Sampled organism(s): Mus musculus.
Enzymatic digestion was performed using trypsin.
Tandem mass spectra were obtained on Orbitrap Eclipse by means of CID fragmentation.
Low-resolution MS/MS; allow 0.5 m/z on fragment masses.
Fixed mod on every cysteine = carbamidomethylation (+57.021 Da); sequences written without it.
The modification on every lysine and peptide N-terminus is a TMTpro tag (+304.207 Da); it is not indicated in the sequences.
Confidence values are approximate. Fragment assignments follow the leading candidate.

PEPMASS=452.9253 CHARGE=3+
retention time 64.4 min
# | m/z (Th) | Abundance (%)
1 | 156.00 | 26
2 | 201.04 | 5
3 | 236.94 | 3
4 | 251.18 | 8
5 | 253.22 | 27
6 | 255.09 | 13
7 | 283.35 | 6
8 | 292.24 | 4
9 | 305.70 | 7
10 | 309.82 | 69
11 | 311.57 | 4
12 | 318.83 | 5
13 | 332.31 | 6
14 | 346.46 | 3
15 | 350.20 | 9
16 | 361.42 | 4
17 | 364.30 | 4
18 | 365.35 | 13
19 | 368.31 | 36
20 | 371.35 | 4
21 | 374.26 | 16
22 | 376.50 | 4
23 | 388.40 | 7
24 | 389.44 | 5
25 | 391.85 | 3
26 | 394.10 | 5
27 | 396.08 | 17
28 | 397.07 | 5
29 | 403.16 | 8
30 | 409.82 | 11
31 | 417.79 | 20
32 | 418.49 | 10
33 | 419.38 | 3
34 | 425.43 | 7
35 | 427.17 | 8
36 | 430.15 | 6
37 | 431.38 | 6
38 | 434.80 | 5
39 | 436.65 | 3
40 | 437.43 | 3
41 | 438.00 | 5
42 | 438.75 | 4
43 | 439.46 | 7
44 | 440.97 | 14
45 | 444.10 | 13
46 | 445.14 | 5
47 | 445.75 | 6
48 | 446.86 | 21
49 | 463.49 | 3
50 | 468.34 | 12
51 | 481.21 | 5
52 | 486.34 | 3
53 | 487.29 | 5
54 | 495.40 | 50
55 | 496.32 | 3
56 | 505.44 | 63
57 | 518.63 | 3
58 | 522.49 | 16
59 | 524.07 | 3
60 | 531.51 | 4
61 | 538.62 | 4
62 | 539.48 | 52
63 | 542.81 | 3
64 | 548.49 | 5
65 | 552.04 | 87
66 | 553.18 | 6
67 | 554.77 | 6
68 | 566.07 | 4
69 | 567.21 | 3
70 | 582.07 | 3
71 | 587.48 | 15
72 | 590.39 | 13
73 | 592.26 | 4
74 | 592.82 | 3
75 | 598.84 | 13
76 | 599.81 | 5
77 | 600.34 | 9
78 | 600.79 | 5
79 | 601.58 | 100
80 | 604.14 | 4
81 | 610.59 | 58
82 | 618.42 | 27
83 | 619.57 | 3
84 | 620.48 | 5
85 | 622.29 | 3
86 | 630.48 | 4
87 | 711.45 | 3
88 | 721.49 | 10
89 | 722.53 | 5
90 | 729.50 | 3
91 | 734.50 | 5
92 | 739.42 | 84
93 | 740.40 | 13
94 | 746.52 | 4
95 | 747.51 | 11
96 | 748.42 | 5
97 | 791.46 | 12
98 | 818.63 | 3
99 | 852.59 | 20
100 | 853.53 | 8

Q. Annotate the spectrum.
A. y1 +H (156.00) | y2 +V (255.09) | y3 +L (368.31) | y4 +H (505.44) | y4²⁺ (253.22) | y5 +L (618.42) | y5²⁺ (309.82) | y6 +E (747.51) | y6²⁺ (374.26) | y7 +A (818.63) | y7²⁺ (409.82) | b1 +Y (468.34) | b2 +A (539.48) | b3 +A (610.59) | b4 +E (739.42) | b5 +L (852.59) | b6²⁺ +H (495.40) | b7²⁺ +L (552.04) | b8²⁺ +V (601.58) | y3-H2O (350.20) | y6-H2O²⁺ (365.35) | b4-H2O (721.49) | b5-H2O²⁺ (417.79) | y5+i (619.57) | b4-H2O+i (722.53) | b4+i (740.40) | y6+i (748.42) | b5+i (853.53)

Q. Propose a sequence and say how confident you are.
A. YAAELHLVH (near certain)

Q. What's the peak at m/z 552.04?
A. The identity of the m/z 552.04 peak is b7²⁺: the first 7 residues (YAAELHL), charge 2+.

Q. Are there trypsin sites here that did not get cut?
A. No, none.